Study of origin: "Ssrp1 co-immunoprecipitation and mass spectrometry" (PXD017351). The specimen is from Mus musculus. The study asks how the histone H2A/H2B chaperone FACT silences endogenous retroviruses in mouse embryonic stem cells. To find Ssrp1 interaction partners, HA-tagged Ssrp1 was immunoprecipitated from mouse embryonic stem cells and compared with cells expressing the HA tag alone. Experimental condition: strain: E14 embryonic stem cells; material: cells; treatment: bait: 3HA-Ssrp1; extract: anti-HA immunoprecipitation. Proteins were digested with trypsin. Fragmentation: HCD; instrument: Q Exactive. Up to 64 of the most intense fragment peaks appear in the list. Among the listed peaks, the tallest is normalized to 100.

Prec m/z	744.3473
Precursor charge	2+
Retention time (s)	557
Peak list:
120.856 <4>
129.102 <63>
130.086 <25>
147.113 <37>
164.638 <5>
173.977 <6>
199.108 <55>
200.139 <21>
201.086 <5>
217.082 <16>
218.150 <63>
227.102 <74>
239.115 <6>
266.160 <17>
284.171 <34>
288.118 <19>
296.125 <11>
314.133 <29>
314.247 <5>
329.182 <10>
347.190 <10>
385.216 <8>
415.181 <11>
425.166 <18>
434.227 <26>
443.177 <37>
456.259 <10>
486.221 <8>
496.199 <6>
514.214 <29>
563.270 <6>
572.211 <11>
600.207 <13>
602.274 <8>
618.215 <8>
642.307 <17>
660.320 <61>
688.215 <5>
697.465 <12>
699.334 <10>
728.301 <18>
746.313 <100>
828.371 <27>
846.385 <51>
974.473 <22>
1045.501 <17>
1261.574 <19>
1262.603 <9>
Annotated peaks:
147.113,y1
218.150,y2
347.190,y3
434.227,y4
563.270,y5
660.320,y6
846.385,y8
974.473,y9
1045.501,y10
1261.574,y12
227.102,b2
314.133,b3
443.177,b4
514.214,b5
642.307,b6
699.334,b7
828.371,b8
129.102,y1-H2O
130.086,y1-NH3
200.139,y2-H2O
329.182,y3-H2O
415.181,y8-NH3 2+
296.125,b3-H2O
425.166,b4-H2O
496.199,b5-H2O
199.108,a2
486.221,a5
201.086,internal-EA
217.082,internal-ES
288.118,internal-SEA
Top hit: PESEAKGEPESEAK 99%
Molecular formula: C61H98N16O27 | Monoisotopic mass: 1486.6787 Da | Bonds covered: 12 of 13 | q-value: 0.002 | Organism: Mus musculus | Measured neutral mass: 1486.680 Da | Cleavage: one end was not made by the enzyme | Order not shown by the fragments: P1-E2